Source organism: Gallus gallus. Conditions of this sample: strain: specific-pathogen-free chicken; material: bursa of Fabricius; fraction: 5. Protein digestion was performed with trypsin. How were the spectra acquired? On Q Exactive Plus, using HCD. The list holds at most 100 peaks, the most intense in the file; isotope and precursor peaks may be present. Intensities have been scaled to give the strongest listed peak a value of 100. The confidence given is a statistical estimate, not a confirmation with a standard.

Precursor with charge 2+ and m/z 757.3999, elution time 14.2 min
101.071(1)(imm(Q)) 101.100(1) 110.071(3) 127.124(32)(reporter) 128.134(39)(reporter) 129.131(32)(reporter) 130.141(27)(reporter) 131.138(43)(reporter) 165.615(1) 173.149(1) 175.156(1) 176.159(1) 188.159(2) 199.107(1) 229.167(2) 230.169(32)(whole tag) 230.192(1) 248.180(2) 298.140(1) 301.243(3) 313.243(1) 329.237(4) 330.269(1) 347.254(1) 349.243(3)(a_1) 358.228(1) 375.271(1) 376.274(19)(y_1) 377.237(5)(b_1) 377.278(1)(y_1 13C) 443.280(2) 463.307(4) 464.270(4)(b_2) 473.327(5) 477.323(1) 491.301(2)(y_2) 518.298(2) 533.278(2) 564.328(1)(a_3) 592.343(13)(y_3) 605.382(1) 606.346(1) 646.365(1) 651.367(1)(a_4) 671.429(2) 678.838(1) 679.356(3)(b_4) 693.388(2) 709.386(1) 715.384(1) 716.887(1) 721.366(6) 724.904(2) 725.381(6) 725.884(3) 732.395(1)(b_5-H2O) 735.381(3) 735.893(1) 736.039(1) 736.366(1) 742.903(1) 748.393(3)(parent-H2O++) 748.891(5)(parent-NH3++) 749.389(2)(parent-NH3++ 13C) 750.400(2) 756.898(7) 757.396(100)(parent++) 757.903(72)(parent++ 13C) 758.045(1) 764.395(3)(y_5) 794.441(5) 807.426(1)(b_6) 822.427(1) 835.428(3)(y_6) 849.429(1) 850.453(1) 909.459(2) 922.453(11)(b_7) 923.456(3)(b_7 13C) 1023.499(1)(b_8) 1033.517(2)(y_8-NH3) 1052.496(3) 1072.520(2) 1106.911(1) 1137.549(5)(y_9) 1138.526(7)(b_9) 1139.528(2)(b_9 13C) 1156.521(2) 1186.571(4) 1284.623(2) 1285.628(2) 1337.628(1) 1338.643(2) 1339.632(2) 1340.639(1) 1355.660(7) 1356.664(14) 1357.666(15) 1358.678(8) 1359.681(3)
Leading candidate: (tmt)-FSQSAGDTDK(tmt) (0.99)
PTMs: a TMT 6/10/11-plex tag on the N-terminus and a TMT 6/10/11-plex tag on K10 | Molecular formula: C59[13C]8H106N14[15N]2O23 | Explained intensity: 74% | Bonds covered: 8 of 9 | Protein: Transcription initiation factor TFIID subunit (TAF1, A0A8V0YZ12) | Protein positions: 269-278 | Precursor neutral mass: 1512.785 Da | Order taken from the database: Q3-S4